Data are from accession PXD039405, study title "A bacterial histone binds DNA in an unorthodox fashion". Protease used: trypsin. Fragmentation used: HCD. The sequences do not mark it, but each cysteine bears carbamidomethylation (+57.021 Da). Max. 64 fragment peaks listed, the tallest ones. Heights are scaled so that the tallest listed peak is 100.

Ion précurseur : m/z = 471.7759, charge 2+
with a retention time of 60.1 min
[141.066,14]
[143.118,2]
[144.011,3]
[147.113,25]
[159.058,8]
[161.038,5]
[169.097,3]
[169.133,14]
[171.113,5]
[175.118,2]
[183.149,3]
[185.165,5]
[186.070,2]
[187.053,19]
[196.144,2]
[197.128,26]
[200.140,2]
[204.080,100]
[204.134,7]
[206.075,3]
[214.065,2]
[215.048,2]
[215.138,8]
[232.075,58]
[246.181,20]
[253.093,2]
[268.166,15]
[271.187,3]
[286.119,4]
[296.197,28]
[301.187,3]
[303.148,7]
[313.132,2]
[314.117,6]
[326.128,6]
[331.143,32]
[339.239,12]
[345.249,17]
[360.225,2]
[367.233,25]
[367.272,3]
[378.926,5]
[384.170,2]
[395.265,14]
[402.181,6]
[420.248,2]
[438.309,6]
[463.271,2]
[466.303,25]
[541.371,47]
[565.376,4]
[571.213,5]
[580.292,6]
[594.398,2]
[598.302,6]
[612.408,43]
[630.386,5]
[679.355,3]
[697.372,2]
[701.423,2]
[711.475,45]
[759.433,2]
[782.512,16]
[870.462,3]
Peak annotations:
147.113 → y1
246.181 → y2
345.249 → y3
541.371 → y5
271.187 → y5(2+)
612.408 → y6
711.475 → y7
782.512 → y8
232.075 → b2
331.143 → b3
402.181 → b4
598.302 → b6
697.372 → b7
214.065 → b2-H2O
313.132 → b3-H2O
384.170 → b4-H2O
580.292 → b6-H2O
679.355 → b7-H2O
204.080 → a2
303.148 → a3
143.118 → int(AV-CO)
169.097 → int(AP)
169.133 → int(PV-CO)
171.113 → int(AV)
197.128 → int(PV)
268.166 → int(VAP)
296.197 → int(PVV)
367.233 → int(VAPV)
395.265 → int(PVVV)
Proposed peptide: CAVAPVVVK
Confidence: near certain, 99%
Modifications: only the fixed ones
Theoretical neutral mass: 941.5368 Da
Error: +0.4 ppm
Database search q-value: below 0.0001
Protein match: Valine--tRNA ligase (valS, Q6MQK8)
Protein's organism: Bdellovibrio bacteriovorus
Precursor neutral mass: 941.537 Da